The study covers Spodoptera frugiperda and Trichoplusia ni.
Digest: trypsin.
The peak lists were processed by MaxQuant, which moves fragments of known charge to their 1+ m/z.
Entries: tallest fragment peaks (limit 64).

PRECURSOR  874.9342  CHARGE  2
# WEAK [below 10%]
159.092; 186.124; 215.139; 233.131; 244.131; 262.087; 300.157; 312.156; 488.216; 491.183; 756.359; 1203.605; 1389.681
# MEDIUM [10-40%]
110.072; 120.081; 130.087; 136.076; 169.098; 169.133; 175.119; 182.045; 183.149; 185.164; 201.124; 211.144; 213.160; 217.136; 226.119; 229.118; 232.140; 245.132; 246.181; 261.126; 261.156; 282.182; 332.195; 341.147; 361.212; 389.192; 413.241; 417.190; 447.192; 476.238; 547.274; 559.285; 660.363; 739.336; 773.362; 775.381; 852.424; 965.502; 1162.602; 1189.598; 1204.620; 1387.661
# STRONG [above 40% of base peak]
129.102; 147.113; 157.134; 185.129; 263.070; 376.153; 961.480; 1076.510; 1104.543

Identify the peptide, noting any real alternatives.
1) AIIDM[+15.9949]LDSVDLADDVK: confident, 99%

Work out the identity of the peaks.
129.102 is y(1)-18; 130.087 is y(1)-17; 147.113 is y(1); 157.134 is a(2); 185.129 is b(2); 201.124 is int(ID-28); 229.118 is int(ID); 233.131 is int(M[+15.9949]L-28); 246.181 is y(2); 261.126 is int(M[+15.9949]L); 263.070 is int(DM[+15.9949]); 300.157 is int(DLA); 361.212 is y(3); 376.153 is int(IDM[+15.9949]); 413.241 is b(4); 476.238 is y(4); 491.183 is int(DM[+15.9949]LD); 547.274 is y(5); 660.363 is y(6); 775.381 is y(7); 961.480 is y(9); 1076.510 is y(10); 1189.598 is y(11); 1387.661 is y(13)-64